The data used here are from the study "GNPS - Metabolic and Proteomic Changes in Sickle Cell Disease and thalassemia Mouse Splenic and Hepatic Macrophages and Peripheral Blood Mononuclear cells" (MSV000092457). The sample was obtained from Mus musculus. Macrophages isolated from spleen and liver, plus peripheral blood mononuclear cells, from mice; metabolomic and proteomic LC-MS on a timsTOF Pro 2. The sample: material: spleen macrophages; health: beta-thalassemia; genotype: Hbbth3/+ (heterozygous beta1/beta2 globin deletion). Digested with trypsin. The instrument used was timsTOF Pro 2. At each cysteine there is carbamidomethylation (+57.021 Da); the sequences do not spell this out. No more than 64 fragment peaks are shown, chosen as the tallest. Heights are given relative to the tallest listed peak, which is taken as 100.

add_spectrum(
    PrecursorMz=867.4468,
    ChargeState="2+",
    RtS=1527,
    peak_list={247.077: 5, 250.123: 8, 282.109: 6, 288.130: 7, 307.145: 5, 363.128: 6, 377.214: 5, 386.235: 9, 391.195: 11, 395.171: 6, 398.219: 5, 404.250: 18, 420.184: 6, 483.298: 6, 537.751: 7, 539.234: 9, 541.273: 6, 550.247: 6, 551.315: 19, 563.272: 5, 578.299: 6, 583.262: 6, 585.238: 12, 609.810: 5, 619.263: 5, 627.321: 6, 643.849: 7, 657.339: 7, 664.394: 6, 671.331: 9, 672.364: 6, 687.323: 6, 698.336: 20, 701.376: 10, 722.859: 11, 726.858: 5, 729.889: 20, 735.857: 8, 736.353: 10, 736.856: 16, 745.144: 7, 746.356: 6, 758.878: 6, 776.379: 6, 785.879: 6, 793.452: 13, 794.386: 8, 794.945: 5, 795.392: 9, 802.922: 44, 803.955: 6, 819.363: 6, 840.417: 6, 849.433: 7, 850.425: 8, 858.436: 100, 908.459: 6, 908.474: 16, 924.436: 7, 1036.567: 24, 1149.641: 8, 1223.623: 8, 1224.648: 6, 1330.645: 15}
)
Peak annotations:
  386.235 y4-H2O
  404.250 y4
  551.315 y5
  585.238 b6
  643.849 y11++
  664.394 y6
  672.364 y12++
  698.336 b7
  735.857 b14-H2O++
  736.353 b14-NH3++
  736.856 b14-NH3++ isotope
  785.879 b15-NH3++
  793.452 y7
  794.386 b15++
  802.922 y15++
  858.436 precursor-H2O++
  908.474 y8
  924.436 b9-NH3
  1036.567 y9
  1149.641 y10
  1330.645 b12
Hits:
  EFGGGHIKDELFGTVK (99%)
Calculated mass: 1732.8784 Da
Precursor mass error: +0.4 ppm
Share of listed intensity explained: 55%
Bonds covered: 11 of 15
Protein match: Twinfilin-2 (Twf2, Q9Z0P5)
Protein's organism: Mus musculus
Precursor neutral mass: 1732.879 Da
Stretches of unproven order: F2-G4, G13-V15